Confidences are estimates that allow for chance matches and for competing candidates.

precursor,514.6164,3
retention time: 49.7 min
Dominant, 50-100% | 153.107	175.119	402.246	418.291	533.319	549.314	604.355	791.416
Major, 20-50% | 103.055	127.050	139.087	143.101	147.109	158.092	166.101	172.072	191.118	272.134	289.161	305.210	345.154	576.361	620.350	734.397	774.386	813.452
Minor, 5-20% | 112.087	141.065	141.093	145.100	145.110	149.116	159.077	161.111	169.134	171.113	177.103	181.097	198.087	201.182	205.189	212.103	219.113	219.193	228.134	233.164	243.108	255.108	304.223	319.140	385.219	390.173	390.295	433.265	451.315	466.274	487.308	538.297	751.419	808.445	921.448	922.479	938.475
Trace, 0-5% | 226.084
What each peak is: y(1) +R at 175.12 | y(2) +N at 289.16 | y(3) +L at 402.25 | y(4) +F at 549.31 | y(5) +A at 620.35 | y(6) +N at 734.40 | y(7) +G at 791.42 | y(8) +F at 938.48 | b(1) +(itraq8)-L at 418.29 | b(2) +N(deam) at 533.32 | b(3) +A at 604.36 | b(4) +F at 751.42 | b(5) +G at 808.45 | b(6) +N at 922.48 | y(1)-NH3 at 158.09 | y(2)-NH3 at 272.13 | y(3)-NH3 at 385.22 | y(7)-NH3 at 774.39 | y(8)-NH3 at 921.45 | a(1) at 390.30 | a(3) at 576.36 | GN internal at 172.07 | AF-CO internal at 191.12 | AF internal at 219.11 | LN internal at 228.13 | GNA internal at 243.11 | FGN internal at 319.14 | AFGN internal at 390.17 | imm(R-NH3) at 112.09 | whole tag at 305.21
Top hit: (itraq8)-LN(deam)AFGNAFLNR
ID confidence: 99%
Modifications: an iTRAQ 8-plex tag on the N-terminus and deamidation on N2
Formula: C63[13C]7H108N19[15N]O19
Monoisotopic mass: 1540.8305 Da
Mass error: -2.0 ppm
Explained intensity: 66%
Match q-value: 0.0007
Residues the ladder does not order: none

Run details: Cleaved with trypsin. The mass spectrometer was Q Exactive.